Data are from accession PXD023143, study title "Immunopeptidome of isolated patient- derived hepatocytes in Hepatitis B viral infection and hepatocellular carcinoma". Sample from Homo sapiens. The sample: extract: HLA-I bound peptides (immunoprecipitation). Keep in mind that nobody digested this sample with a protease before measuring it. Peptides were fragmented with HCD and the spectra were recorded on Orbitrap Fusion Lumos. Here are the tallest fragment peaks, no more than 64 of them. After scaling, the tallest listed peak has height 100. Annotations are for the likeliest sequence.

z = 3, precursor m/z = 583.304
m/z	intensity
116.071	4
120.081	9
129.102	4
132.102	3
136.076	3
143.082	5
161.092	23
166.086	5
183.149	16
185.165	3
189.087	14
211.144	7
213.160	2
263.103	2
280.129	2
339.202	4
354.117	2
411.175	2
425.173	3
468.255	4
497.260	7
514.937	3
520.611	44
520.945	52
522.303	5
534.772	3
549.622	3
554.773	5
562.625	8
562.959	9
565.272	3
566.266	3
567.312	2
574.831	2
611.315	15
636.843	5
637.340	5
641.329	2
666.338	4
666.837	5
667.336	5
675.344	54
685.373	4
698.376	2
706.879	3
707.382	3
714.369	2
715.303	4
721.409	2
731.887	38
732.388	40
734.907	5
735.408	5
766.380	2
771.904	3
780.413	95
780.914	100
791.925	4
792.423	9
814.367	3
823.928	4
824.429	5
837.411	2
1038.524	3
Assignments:
166.086 y1
522.303 y4
766.380 y6
837.411 y7
497.260 y8^2
554.773 y9^2
611.315 y10^2
675.344 y11^2
731.887 y12^2
780.413 y13^2
520.611 y13^3
823.928 y14^2
549.622 y14^3
189.087 b2
666.338 y11-H2O^2
666.837 y11-NH3^2
771.904 y13-NH3^2
161.092 a2
183.149 int(PL-CO)
211.144 int(PL)
339.202 int(PLQ)
567.312 int(PLQID)
120.081 imm. F
520.945 y13^3 13C
667.336 y11-NH3^2 13C
732.388 y12^2 13C
780.914 y13^2 13C
824.429 y14^2 13C
ID: TSPLQIDRAEDRSIF
Confidence in the match: high
Modified residues: none
Calculated monoisotopic mass: 1746.8901 Da
Backbone bonds with an ion: 11 of 14
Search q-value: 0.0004
Neutral mass: 1746.890 Da
Residues whose order the peaks leave open: E10-D11, R12-I14